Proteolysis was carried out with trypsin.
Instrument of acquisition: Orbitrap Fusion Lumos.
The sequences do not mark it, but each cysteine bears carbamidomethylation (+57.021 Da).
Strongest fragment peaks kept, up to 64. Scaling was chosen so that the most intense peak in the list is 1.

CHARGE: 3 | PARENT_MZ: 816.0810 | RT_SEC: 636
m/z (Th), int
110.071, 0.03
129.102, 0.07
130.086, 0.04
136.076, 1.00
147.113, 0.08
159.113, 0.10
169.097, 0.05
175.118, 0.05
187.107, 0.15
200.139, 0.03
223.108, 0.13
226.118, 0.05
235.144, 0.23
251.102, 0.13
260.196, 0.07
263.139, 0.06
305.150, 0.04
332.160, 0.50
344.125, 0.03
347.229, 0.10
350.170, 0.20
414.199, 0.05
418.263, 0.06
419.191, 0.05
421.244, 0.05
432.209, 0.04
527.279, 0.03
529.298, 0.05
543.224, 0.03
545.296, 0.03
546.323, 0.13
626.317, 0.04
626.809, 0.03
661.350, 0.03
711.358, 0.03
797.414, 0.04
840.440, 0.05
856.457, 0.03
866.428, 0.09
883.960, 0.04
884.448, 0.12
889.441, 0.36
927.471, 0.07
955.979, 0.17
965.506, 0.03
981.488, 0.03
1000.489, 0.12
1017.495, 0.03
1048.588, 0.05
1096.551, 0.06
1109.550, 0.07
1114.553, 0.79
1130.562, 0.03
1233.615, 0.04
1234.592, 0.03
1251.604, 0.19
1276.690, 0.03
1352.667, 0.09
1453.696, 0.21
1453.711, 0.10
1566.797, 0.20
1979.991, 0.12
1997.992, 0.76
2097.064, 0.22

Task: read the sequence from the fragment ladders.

The precursor at m/z 816.0810, charge 3+, has a neutral mass of 2445.221 Da.

Reading from the C-terminal end, the y series starts at water plus a proton (19.018):
y1 147.113: +128.095 = K
y2 260.196: +113.083 = L/I
y3 347.229: +87.033 = S
y4 418.263: +71.034 = A
y5 546.323: +128.060 = Q
y6 661.350: +115.027 = D
y8 889.441: +228.091 = a mass that would fit M + P, or N + N
y9 1017.495: +128.054 = Q
y10 1114.553: +97.058 = P
y11 1251.604: +137.051 = H
y12 1352.667: +101.063 = T
y13 1453.711: +101.044 = T
y14 1566.797: +113.086 = L/I
y(n) 1997.992: +431.195 = an open gap
y(n) 2097.064: +99.072 = V
Last y ion to MH+: 349.16 = an open gap

b series, reading in from the N-terminus, initial value a proton (1.007):
b2 187.107: +186.100 = a mass that would fit S + V
b3 350.170: +163.063 = Y

Result: [186.100 Da]YV[431.195 Da]LTTHPQ[228.091 Da]DQASLK, incomplete where a mass is shown. L stands for leucine or isoleucine, which have the same mass.

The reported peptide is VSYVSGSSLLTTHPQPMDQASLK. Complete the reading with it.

186.100 Da is VS, whose residues add up to 186.100.
431.195 Da is SGSSL, whose residues add up to 431.202.
228.091 Da is PM, whose residues add up to 228.093.
Total: 2445.221 Da calculated, 2445.221 Da from the precursor.

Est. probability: 99%
Assigned peaks: 147.113 [y1]; 260.196 [y2]; 347.229 [y3]; 418.263 [y4]; 546.323 [y5]; 661.350 [y6]; 889.441 [y8]; 1017.495 [y9]; 1114.553 [y10]; 1251.604 [y11]; 626.317 [y11^2]; 1352.667 [y12]; 1453.711 [y13]; 1566.797 [y14]; 840.440 [y15^2]; 883.960 [y16^2]; 927.471 [y17^2]; 955.979 [y18^2]; 1997.992 [y19]; 2097.064 [y20]; 1130.562 [y21^2]; 187.107 [b2]; 350.170 [b3]; 129.102 [y1-H2O]; 130.086 [y1-NH3]; 529.298 [y5-NH3]; 1000.489 [y9-NH3]; 1096.551 [y10-H2O]; 1233.615 [y11-H2O]; 1234.592 [y11-NH3]; 1979.991 [y19-H2O]; 169.097 [b2-H2O]; 332.160 [b3-H2O]; 884.448 [b17-H2O^2]; 159.113 [a2]; 223.108 [internal SY-CO]; 226.118 [internal PQ]; 235.144 [internal YV-CO]; 251.102 [internal SY]; 263.139 [internal YV]; 344.125 [internal PMD]; 543.224 [internal PMDQA]; 110.071 [imm(H)]; 136.076 [imm(Y)]